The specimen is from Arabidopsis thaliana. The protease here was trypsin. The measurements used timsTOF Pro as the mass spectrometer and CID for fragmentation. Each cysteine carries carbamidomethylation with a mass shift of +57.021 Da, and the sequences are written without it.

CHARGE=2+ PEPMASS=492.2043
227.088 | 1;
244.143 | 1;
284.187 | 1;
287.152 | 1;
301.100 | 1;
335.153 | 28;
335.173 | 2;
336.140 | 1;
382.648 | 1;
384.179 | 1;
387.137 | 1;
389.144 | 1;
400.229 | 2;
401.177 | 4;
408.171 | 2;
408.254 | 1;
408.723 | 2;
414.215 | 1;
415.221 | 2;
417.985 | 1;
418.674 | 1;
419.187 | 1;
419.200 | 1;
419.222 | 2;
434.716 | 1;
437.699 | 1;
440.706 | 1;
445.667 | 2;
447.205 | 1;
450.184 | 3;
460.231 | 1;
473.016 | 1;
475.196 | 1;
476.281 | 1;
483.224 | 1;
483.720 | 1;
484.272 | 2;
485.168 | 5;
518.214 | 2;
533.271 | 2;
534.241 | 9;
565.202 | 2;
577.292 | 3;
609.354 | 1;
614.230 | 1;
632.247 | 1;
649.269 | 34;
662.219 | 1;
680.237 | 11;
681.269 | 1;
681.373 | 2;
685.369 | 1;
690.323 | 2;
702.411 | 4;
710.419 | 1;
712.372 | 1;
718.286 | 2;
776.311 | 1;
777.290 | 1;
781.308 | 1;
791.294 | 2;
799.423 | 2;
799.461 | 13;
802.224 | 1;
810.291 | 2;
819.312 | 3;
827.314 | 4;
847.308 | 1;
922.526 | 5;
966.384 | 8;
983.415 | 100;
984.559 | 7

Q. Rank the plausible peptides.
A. FRDDDCR
Confidence in the match: 0.99

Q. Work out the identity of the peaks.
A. 335.153 is y2, 450.184 is y3, 565.202 is y4, 680.237 is y5, 418.674 is y6(2+), 419.200 is b3, 534.241 is b4, 649.269 is b5, 662.219 is y5-H2O, 819.312 is y6-NH3, 287.152 is b2-NH3, 632.247 is b5-NH3, 791.294 is b6-H2O, 983.415 is parent

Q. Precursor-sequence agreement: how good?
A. Taking 492.2036 as the calculated m/z, the error equals +1.4 ppm.

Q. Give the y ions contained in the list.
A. y2, y3, y4, y5 and y6.

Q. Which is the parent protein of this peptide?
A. Uncharacterized protein (AXX17_At1g04510, A0A178WMX8), residues 35 to 41 (not unique: other genes encoding it, 1).

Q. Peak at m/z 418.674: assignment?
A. It is y6(2+) at m/z 418.674: the last 6 residues (RDDDCR), charge 2+.